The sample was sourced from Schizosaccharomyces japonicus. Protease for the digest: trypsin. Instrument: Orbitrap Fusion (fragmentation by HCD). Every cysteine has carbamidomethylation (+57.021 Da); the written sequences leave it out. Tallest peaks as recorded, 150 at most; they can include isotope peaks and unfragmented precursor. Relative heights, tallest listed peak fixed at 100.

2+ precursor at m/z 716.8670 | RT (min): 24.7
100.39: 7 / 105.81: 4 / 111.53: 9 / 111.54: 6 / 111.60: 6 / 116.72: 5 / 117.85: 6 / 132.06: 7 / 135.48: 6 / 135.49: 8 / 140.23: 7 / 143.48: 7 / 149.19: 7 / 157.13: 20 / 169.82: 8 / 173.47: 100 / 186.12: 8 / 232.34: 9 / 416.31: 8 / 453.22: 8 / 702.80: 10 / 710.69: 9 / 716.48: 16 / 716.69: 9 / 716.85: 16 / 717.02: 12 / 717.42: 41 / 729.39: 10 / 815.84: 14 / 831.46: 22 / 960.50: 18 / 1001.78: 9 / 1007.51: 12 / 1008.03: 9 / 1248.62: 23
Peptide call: AIGSGSEGAQSELVK
Certainty: 60%
Other possibilities: other - 40%
Fragment matches: 831.46 -> y8, 960.50 -> y9, 1248.62 -> y13, 157.13 -> a2